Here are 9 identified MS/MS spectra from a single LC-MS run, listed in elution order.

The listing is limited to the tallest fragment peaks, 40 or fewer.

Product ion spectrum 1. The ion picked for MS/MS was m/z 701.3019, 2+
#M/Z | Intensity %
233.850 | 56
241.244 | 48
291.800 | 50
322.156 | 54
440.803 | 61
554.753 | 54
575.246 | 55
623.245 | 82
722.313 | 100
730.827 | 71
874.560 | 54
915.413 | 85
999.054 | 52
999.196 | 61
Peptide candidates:
* VASTSSM[Oxidation]VGEDM[Oxidation]R	fairly high
Species: Chlorobaculum tepidum | Measured neutral mass: 1400.589 Da
Ion assignments: 722.31 = y6+, 623.25 = y5+, 322.16 = y2+

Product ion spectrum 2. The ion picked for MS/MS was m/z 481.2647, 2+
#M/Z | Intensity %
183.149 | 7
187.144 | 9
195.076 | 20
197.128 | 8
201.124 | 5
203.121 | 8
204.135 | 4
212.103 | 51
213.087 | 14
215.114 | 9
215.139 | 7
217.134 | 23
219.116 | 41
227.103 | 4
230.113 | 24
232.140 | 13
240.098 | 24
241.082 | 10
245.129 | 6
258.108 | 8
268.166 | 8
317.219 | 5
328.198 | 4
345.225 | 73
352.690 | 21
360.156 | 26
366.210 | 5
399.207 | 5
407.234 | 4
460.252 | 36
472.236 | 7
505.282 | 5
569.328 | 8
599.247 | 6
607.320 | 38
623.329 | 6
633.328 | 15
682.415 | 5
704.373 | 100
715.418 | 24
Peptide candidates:
* M[Oxidation]VPLGMLGK	fairly high
Species: Chlorobaculum tepidum | Measured neutral mass: 960.515 Da
Ion assignments: 219.12 = a2+, 715.42 = y7+, 317.22 = y3+, 505.28 = y5+, 204.14 = y2+

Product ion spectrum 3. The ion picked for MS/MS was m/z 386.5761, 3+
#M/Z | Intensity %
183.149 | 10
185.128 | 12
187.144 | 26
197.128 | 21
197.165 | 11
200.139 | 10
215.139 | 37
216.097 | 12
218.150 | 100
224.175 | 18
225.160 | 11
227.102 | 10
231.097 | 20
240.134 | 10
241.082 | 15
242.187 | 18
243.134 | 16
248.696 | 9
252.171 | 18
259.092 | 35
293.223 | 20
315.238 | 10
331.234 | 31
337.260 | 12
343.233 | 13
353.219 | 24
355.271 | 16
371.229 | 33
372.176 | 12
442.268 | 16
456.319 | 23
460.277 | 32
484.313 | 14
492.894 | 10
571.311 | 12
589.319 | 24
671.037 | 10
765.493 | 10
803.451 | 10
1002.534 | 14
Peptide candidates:
* LKLTLEEIAK	high
Species: Chlorobaculum tepidum | Measured neutral mass: 1156.706 Da
Ion assignments: 218.15 = y2+, 215.14 = LT internal, 259.09 = EE internal, 460.28 = y4+, 331.23 = y3+, 187.14 = LT-CO internal, 589.32 = y5+, 456.32 = b4+, 197.13 = LT-H2O internal, 231.10 = EE-CO internal, 242.19 = b2+, 224.18 = b2-H2O+, 243.13 = LE internal, 355.27 = b3+, 442.27 = y4-H2O+, 241.08 = EE-H2O internal, 343.23 = KLT internal, 185.13 = IA internal, 372.18 = LEE internal, 337.26 = b3-H2O+, 571.31 = y5-H2O+, 225.16 = b2-NH3+, 200.14 = y2-H2O+, 803.45 = y7+

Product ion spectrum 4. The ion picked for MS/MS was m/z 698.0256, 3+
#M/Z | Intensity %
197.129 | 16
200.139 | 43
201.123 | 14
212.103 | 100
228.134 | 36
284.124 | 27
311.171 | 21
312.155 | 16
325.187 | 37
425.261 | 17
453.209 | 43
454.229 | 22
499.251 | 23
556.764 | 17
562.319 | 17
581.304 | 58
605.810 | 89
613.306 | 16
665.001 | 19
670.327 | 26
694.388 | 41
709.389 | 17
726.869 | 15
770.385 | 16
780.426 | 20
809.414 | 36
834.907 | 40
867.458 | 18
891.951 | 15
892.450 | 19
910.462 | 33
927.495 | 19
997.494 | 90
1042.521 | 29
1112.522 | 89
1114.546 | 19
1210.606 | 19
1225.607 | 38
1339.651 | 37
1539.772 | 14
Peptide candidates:
* VPNIESLNLDSTDIKYDR	high
Species: Chlorobaculum tepidum | Measured neutral mass: 2091.055 Da
Ion assignments: 212.10 = PN internal, 997.49 = y8+, 1112.52 = y9+, 581.30 = y4+, 453.21 = y3+, 200.14 = NI-CO internal, 694.39 = y5+, 834.91 = y14++, 1225.61 = y10+, 1339.65 = y11+, 325.19 = PNI internal, 809.41 = y6+, 228.13 = NI internal, 910.46 = y7+, 670.33 = y11++, 499.25 = y8++, 454.23 = PNIE internal, 311.17 = b3+, 665.00 = y17+++, 892.45 = y7-H2O+, 867.46 = b8+, 556.76 = y9++, 197.13 = b2+, 613.31 = y10++, 770.39 = y13++, 726.87 = y12++, 201.12 = SL internal, 1539.77 = y13+

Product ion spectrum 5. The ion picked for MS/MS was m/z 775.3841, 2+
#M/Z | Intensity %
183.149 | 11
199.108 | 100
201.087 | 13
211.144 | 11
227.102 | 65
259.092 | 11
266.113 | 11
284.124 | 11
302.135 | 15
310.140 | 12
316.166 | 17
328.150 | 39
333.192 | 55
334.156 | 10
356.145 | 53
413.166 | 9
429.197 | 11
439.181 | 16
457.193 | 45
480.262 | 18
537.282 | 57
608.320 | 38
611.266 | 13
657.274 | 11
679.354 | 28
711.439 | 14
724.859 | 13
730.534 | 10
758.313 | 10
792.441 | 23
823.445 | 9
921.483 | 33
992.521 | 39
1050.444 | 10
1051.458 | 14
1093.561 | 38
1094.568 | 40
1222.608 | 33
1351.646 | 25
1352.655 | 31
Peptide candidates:
* TPEETAELAAGFWK	high
Species: Chlorobaculum tepidum | Measured neutral mass: 1548.754 Da
Ion assignments: 199.11 = b2+, 227.10 = PE internal, 537.28 = y4+, 333.19 = y2+, 356.15 = PEE internal, 457.19 = b4+, 1094.57 = y10+ isotope, 328.15 = b3+, 992.52 = y9+, 1093.56 = y10+, 608.32 = y5+, 921.48 = y8+, 1222.61 = y11+, 1352.66 = y12+ isotope, 679.35 = y6+, 1351.65 = y12+, 792.44 = y7+, 480.26 = y3+, 316.17 = y2-NH3+, 439.18 = b4-H2O+, 302.14 = ETA internal, 724.86 = y13++, 611.27 = b6-H2O+, 201.09 = AE internal, 310.14 = b3-H2O+, 259.09 = EE internal, 284.12 = ETA-H2O internal, 429.20 = a4+, 657.27 = PEETAE internal, 334.16 = FW internal, 758.31 = b7+

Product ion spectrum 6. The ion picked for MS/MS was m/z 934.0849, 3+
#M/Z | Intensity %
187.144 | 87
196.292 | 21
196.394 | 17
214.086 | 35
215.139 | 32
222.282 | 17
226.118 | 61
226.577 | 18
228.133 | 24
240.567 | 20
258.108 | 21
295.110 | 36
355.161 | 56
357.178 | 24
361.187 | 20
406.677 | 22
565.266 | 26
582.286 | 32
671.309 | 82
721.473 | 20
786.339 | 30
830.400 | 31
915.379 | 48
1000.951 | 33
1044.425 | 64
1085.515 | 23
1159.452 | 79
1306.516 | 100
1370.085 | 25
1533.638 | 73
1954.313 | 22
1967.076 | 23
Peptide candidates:
* TIFM[Oxidation]SGFPQEINLFDEEDTEHER	fairly high
Species: Chlorobaculum tepidum | Measured neutral mass: 2799.233 Da
Ion assignments: 1306.52 = y10+, 187.14 = a2+, 671.31 = y5+, 1159.45 = y9+, 1533.64 = y12+, 1044.43 = y8+, 226.12 = PQ internal, 355.16 = PQE internal, 915.38 = y7+, 295.11 = FM[Oxidation] internal, 1000.95 = y16++, 582.29 = PQEIN internal, 215.14 = b2+, 786.34 = y6+, 357.18 = EIN internal, 228.13 = IN internal, 258.11 = QE internal

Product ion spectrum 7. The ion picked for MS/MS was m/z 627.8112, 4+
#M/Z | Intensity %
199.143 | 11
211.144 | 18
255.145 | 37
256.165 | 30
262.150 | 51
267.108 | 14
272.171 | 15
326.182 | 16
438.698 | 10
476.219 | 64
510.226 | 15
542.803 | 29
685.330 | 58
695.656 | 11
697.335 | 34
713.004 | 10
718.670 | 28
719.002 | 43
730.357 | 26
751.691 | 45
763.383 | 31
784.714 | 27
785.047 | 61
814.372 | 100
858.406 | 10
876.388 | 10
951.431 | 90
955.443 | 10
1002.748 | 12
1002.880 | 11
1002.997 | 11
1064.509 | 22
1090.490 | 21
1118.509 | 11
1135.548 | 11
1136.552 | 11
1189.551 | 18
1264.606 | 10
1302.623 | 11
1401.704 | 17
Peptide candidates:
* GVVVAM[Oxidation]SRDEALEAIHEFFESR	fairly high
Species: Chlorobaculum tepidum | Measured neutral mass: 2507.216 Da
Ion assignments: 814.37 = y6+, 951.43 = y7+, 476.22 = y7++, 785.05 = y20+++ isotope, 685.33 = y5+, 262.15 = y2+, 751.69 = y19+++, 719.00 = y18+++ isotope, 256.17 = b3+, 718.67 = y18+++, 784.71 = y20+++, 1064.51 = y8+, 267.11 = HE internal, 1136.55 = y9+ isotope, 1135.55 = y9+, 199.14 = VV internal, 1264.61 = y10+

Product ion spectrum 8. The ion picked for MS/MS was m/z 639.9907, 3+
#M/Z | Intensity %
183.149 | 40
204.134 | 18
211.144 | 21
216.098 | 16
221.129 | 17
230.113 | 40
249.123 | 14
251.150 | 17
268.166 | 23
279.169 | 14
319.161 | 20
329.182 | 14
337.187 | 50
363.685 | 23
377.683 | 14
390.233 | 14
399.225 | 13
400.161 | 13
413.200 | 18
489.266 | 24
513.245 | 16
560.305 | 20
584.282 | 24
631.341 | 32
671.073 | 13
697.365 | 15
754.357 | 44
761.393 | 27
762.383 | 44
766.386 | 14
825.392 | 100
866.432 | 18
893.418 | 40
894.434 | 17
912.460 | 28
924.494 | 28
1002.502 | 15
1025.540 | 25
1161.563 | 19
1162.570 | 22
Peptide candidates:
* FHDLALSQLMMAAGLDGK	high
Species: Chlorobaculum tepidum | Measured neutral mass: 1916.950 Da
Ion assignments: 762.38 = y8+, 893.42 = y9+, 631.34 = y7+, 912.46 = b8+, 1025.54 = b9+, 584.28 = b5+, 489.27 = y5+, 319.16 = y3+, 560.31 = y6+, 204.13 = y2+, 513.25 = b4+, 697.37 = b6+, 766.39 = b7-H2O+, 329.18 = LSQ internal, 400.16 = b3+

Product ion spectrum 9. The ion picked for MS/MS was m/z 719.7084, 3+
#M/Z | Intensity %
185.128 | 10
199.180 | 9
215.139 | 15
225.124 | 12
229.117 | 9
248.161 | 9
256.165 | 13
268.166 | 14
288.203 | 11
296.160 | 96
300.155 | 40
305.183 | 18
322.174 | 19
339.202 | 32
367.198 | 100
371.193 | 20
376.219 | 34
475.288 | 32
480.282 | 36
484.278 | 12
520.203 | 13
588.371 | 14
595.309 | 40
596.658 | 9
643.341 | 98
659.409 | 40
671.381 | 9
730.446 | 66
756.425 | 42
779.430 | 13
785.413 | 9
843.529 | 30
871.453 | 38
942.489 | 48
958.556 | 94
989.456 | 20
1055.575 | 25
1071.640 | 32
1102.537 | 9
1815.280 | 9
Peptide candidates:
* EIGVENFEALIADIPEEIR	fairly high
Species: Chlorobaculum tepidum | Measured neutral mass: 2156.103 Da
Ion assignments: 643.34 = y5+, 942.49 = y8+, 756.43 = y6+, 300.16 = b3+, 871.45 = y7+, 1055.58 = y9+, 989.46 = b9+, 322.17 = y5++, 215.14 = a2+, 520.20 = ENFE internal, 225.12 = b2-H2O+, 288.20 = y2+, 1102.54 = b10+

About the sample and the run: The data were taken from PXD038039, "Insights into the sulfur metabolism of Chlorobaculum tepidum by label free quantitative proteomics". Origin (species): Chlorobaculum tepidum TLS. The sample was digested using trypsin. Tandem mass spectra were obtained by HCD.